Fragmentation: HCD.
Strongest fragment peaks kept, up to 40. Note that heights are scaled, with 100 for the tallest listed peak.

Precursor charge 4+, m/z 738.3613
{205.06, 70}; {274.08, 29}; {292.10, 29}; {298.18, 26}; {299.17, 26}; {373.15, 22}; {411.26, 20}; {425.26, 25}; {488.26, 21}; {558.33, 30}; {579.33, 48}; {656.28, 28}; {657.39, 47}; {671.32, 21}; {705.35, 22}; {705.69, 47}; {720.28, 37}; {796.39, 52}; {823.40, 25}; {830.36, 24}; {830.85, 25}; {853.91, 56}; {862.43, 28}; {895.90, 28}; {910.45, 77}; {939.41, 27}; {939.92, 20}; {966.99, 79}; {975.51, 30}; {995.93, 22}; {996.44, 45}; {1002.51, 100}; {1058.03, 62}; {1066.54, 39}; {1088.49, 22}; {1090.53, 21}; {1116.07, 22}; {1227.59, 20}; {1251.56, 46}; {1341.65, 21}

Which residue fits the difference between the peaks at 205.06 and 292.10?
Taking the difference yields 87.04, in agreement with serine (S), residue mass 87.03.

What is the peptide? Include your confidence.
1) M(ox)GSVEEAVQALIDLHNHDLGENHHLR (prob. 99%)

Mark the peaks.
y17 2+ (1002.51); y16 2+ (966.99); y15 2+ (910.45); b2 (205.06); y18-NH3 2+ (1058.03); y14 2+ (853.91); y13 2+ (796.39); y18 2+ (1066.54); b7 (720.28); y8 (975.51); b3 (292.10); b3-H2O (274.08); y7 (862.43); b7-CH4SO (656.28); internal-AVQ (299.17); y3 (425.26); b4-H2O (373.15); y19 2+ (1116.07); y11 2+ (671.32); y9 (1090.53); y11 (1341.65); y8 2+ (488.26); y10 (1227.59)

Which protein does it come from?
Polypyrimidine tract-binding protein 1 (PTBP1, P26599), residues 524 to 549.

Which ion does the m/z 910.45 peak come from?
The peak at m/z 910.45 is y15 2+: the last 15 residues (IDLHNHDLGENHHLR), charge 2+.

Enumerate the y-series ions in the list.
y3, y7, y8, y9, y10, y11, y13, y14, y15, y16, y17, y18 and y19.